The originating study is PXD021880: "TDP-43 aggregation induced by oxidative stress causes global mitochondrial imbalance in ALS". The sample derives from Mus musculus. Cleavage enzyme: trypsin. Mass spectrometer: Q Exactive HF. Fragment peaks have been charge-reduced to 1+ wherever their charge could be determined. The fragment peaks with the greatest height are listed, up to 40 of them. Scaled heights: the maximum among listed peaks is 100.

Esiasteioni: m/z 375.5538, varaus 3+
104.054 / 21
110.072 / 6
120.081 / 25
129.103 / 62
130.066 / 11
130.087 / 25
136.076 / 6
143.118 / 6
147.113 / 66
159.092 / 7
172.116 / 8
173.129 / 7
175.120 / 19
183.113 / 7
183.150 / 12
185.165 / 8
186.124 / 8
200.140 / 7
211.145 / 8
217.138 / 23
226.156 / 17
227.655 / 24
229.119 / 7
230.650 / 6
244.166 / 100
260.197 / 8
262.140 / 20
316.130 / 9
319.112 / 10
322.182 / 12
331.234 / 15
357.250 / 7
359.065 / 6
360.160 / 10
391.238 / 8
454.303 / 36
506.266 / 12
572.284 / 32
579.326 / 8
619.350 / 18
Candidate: AGKWEVPLPK
Reliability: near certain, 99%
Theoretical neutral mass: 1123.6390 Da
Error: +0.5 ppm
Matched intensity: 60%
Cleavages seen: 5 of 9
From protein: Ribosome biogenesis protein NSA2 homolog (Nsa2, Q9CR47)
Protein positions: 114-123
Neutral mass: 1123.640 Da
Fragment assignments: 244.166 [y2], 147.113 [y1], 129.103 [y1-H2O], 454.303 [y4], 572.284 [b5], 130.087 [y1-NH3], 227.655 [y4++], 226.156 [y2-H2O], 183.150 [int PL-CO], 316.130 [int WE], 186.124 [int GK], 211.145 [int PL], 357.250 [y3], 229.119 [int EV], 159.092 [immonium W]